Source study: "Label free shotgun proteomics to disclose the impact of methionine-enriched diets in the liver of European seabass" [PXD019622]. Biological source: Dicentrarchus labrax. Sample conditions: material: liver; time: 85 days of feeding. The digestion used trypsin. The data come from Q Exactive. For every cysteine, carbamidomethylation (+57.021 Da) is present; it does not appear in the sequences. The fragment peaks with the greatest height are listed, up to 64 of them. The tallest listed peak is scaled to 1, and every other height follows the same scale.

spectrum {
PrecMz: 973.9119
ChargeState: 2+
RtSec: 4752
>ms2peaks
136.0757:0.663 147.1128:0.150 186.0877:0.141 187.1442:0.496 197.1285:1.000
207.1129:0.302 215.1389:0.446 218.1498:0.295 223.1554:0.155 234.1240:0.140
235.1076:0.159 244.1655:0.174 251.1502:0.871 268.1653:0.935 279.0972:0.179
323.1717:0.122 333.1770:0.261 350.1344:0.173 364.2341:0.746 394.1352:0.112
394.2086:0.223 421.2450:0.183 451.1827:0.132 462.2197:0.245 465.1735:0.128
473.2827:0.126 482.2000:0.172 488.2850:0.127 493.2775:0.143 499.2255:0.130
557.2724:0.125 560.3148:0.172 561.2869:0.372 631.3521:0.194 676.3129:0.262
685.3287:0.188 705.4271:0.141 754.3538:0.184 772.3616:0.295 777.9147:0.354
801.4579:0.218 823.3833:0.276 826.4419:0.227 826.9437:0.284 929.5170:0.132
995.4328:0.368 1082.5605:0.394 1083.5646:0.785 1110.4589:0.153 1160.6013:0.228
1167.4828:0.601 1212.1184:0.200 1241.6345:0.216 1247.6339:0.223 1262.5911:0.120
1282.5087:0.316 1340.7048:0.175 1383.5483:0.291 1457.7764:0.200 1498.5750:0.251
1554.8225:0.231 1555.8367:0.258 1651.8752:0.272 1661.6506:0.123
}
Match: LTAYDTDGDGDFDVEDAK
ID confidence: 99%
Other contenders: none
Modified residues: none
Precursor error: +1.4 ppm
Cleavages seen: 15 of 17
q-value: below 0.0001
Protein: Aspartyl/asparaginyl beta-hydroxylase (unm_hu7910, A0A8P4GI56)
Position in protein: 99-116
Species: Dicentrarchus labrax
Observed mass: 1945.809 Da
Annotated peaks:
147.1128 y1
218.1498 y2
333.1770 y3
462.2197 y4
561.2869 y5
676.3129 y6
823.3833 y7
995.4328 y9
1110.4589 y10
1167.4828 y11
1282.5087 y12
1383.5483 y13
1498.5750 y14
1661.6506 y15
215.1389 b2
197.1285 b2-H2O
268.1653 b3-H2O
187.1442 a2
207.1129 internal AY-CO
235.1076 internal AY
279.0972 internal YD
350.1344 internal AYD
451.1827 internal TAYD
136.0757 imm(Y)